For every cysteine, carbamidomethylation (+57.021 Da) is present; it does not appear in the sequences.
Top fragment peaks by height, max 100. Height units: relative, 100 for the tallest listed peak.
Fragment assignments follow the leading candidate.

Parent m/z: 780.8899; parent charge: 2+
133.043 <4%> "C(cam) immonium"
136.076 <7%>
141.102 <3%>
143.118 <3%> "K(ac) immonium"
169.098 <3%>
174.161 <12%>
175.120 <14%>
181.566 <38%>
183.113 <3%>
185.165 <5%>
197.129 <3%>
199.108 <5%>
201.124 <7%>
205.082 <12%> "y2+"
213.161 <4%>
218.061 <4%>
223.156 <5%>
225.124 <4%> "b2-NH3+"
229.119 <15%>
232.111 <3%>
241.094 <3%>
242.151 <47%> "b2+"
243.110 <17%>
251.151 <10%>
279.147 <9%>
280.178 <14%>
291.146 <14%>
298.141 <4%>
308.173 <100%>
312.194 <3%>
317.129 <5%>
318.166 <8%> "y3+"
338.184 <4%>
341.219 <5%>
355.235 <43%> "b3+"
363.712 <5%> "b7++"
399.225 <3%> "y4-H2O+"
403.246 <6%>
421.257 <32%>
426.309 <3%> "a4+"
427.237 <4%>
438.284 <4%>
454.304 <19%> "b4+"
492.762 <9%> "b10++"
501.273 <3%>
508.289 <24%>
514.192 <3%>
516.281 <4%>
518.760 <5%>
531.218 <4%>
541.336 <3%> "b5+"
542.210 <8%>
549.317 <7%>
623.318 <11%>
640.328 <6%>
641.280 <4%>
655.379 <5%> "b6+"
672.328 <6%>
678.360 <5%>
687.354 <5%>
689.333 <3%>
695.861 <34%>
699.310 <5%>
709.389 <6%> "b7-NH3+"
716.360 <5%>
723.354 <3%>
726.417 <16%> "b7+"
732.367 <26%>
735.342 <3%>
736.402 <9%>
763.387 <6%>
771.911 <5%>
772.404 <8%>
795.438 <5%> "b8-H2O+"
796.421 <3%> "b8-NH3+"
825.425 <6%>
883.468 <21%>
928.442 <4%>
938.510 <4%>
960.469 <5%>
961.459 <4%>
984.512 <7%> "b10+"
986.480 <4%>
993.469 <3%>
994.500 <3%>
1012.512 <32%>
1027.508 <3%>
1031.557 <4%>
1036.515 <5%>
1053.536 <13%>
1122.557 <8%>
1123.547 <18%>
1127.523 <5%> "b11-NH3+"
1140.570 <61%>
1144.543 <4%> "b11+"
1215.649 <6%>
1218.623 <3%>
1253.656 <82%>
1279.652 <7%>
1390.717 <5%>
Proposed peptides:
- AK(+42.01)LVSNASNGCVLDA 0.90
- (+42.01)-AKLVSNASNGCVLDA 0.10
The site of the modification is ambiguous.
Molecular formula: C64H109N19O24S | Theoretical neutral mass: 1559.7614 Da | Precursor error: +2.5 ppm | Matched intensity: 20% | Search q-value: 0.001 | Protein match: Dihydroxy-acid dehydratase, mitochondrial (ILV3, P39522) | Organism: Saccharomyces cerevisiae | Observed mass: 1559.765 Da | Order taken from the database: A1-K2, S8-G10, D14-A15

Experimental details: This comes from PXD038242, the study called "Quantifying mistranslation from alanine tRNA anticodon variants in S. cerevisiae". Organism(s): Saccharomyces cerevisiae. Conditions of this sample: material: cells; medium: medium lacking leucine and uracil. The proteins were cleaved with trypsin. Fragmentation: HCD; instrument: Orbitrap Eclipse.